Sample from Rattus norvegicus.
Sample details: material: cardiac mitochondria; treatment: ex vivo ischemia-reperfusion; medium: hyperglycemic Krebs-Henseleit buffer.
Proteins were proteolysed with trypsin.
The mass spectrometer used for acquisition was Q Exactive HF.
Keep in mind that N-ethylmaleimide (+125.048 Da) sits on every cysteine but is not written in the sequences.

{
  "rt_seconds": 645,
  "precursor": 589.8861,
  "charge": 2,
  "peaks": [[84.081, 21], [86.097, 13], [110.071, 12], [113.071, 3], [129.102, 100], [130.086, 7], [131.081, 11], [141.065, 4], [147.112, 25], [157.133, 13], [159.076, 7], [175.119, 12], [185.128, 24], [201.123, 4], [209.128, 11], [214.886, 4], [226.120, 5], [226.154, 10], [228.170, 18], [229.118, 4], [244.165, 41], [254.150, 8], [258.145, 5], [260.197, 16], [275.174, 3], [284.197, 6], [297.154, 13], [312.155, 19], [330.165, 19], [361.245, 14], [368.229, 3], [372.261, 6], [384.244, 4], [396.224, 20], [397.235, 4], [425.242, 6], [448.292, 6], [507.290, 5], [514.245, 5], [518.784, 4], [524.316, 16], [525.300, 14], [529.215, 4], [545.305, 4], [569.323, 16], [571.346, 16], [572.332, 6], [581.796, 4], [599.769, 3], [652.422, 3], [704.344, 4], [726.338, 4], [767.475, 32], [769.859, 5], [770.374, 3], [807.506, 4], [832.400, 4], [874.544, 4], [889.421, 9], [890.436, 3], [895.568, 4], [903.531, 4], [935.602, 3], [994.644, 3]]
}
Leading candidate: ALVKPQAVKPK
Probability: 99%
Mods: none | Formula: C55H99N15O13 | Bond coverage: 6 of 10 | Observed mass: 1177.758 Da | Residues whose order the peaks leave open: A1-L2, P5-V8
What each peak is: {"y1-H2O": 129.10, "y2": 244.17, "y7": 767.48, "y1": 147.11, "b2": 185.13, "Imm-K-NH3": 84.08, "PQAV internal": 396.22, "PQAVK internal": 524.32, "a2": 157.13, "PQA internal": 297.15, "Imm-L/I": 86.10, "y2-H2O": 226.15, "y1-NH3": 130.09, "b3": 284.20, "y3": 372.26, "y8^2": 448.29, "y7^2": 384.24, "b8": 807.51, "y8": 895.57, "y9": 994.64, "b9": 935.60}